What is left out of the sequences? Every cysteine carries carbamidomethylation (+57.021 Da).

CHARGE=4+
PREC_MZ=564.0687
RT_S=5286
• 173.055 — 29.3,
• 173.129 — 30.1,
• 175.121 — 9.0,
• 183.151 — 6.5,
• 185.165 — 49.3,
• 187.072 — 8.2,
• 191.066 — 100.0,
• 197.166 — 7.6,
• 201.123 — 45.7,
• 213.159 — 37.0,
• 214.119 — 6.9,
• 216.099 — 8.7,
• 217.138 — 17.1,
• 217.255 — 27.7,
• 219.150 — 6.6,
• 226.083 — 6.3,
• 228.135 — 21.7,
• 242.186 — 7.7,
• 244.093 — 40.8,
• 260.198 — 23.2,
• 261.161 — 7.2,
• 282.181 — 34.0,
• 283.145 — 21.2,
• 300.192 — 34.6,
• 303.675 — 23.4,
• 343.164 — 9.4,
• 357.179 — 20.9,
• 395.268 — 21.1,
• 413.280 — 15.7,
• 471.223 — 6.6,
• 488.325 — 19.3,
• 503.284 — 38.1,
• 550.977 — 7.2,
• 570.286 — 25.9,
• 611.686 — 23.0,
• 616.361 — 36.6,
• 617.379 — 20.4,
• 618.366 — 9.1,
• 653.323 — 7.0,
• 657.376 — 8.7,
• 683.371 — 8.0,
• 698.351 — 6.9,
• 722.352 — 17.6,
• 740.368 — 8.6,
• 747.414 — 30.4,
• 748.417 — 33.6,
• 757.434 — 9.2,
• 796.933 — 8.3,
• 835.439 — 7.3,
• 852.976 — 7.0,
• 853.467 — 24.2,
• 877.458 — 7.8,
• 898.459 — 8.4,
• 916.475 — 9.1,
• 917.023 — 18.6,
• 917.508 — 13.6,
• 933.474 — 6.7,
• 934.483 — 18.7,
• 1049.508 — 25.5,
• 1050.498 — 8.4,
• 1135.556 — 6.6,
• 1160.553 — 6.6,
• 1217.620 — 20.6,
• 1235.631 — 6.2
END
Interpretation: KIFVKPAVDLSDISHVTLVGD (confidence 0.90)
Elemental formula: C103H169N25O31; Theoretical neutral mass: 2252.2416 Da; Precursor mass error: +1.8 ppm; Explained intensity: 18%; Protein match: Cell shape-determining protein MreC (mreC, A0AAX1K1D3); Protein positions: 252-272; Neutral mass: 2252.246 Da; Residues whose order the peaks leave open: K1-I2, F3-V4, K5-D12, I13-S14, V16-V19, G20-D21
Identified fragments:
| m/z | ion |
|---|---|
| 191.066 | y2 |
| 173.055 | y2-H2O |
| 488.325 | b4 |
| 917.023 | b17-H2O(2+) |
| 917.508 | b17-NH3(2+) |
| 757.434 | b14(2+) |
| 657.376 | b12(2+) |
| 242.186 | b2 |
| 550.977 | b15(3+) |

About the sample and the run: Taxonomy: Streptococcus mutans serotype C. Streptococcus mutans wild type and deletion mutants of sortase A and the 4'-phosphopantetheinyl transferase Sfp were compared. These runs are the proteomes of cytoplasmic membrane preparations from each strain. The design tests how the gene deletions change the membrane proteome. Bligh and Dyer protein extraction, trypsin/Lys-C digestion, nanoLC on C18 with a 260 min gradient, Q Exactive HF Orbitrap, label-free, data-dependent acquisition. Recorded for this sample: material: cytoplasmic membrane; medium: Terleckyj defined medium; genotype: wild type. The sample was digested using trypsin. Acquired on Q Exactive HF.